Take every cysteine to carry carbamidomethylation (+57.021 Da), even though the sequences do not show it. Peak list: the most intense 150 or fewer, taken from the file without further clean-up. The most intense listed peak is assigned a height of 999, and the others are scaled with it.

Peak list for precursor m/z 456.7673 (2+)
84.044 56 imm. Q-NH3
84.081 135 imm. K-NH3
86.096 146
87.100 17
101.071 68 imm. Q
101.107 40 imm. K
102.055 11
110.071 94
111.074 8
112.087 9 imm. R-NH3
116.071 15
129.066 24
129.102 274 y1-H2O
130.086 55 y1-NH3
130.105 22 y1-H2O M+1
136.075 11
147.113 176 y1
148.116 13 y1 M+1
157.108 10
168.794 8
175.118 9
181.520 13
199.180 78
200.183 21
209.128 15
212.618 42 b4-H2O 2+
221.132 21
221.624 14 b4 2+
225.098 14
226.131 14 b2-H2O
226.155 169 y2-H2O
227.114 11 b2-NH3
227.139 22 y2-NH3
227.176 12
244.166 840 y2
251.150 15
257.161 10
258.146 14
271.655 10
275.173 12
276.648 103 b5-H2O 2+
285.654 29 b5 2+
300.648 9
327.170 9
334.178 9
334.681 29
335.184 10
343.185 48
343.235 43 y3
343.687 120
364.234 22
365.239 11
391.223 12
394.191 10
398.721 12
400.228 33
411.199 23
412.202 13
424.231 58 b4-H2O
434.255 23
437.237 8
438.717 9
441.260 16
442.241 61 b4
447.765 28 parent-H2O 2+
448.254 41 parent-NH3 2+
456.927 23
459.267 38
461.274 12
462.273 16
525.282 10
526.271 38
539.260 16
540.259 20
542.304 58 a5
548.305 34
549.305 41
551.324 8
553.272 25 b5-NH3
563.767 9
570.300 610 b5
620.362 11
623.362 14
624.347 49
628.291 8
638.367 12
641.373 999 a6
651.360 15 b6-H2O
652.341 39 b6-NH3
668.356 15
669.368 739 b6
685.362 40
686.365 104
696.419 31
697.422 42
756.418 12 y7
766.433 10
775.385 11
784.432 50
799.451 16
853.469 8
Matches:
#1 RSPTQVPK (secure)
Modified residues: none
Calculated mass: 911.5189 Da
Error: +1.3 ppm
Explained intensity: 74%
Cleavages seen: 5 of 7
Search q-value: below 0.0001
Protein: C3H1-type domain-containing protein (TGME49_306400, S8G6X4)
Protein's organism: Toxoplasma gondii
Residues the ladder does not order: S2-T4

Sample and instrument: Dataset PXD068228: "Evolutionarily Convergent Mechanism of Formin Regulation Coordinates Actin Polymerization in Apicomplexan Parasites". The analysed material came from Toxoplasma gondii ME49. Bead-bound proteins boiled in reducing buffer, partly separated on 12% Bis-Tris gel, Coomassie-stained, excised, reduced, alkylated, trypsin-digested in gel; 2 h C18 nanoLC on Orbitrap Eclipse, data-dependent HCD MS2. Conditions of this sample: strain: ME49; extract: in-gel tryptic digest. Protease for the digest: trypsin. Mass spectrometer: Orbitrap Eclipse.